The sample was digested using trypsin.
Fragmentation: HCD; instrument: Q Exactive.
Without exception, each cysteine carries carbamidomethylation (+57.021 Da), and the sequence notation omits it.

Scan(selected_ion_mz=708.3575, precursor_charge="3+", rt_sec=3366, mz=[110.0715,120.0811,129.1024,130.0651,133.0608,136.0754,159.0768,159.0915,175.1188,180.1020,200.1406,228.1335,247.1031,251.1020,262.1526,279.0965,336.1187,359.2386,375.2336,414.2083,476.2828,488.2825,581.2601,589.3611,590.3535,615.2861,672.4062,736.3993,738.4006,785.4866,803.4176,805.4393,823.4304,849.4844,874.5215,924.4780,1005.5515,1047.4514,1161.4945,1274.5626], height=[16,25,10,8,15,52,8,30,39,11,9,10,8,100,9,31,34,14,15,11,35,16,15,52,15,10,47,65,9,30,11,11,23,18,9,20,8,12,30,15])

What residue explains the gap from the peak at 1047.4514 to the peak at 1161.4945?
The interval measures 114.0431 and matches asparagine (N), residue mass 114.0429.

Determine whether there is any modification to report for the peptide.
Yes. Modification list: oxidation on M13.

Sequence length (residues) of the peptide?
18 residues in total.

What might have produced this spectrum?
- WGIHSTYSDNLLM[Oxidation]LTLSR | 99%

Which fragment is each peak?
175.1188: y1, 262.1526: y2, 375.2336: y3, 476.2828: y4, 589.3611: y5, 736.3993: y6, 849.4844: y7, 1047.4514: b9, 1161.4945: b10, 581.2601: b10²⁺, 1274.5626: b11, 672.4062: y6-CH4SO, 785.4866: y7-CH4SO, 200.1406: int(NL-CO), 228.1335: int(NL), 251.1020: int(YS), 110.0715: imm(H), 136.0754: imm(Y), 159.0915: imm(W)

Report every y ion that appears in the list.
y1, y2, y3, y4, y5, y6 and y7.

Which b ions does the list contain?
b9, b10 and b11.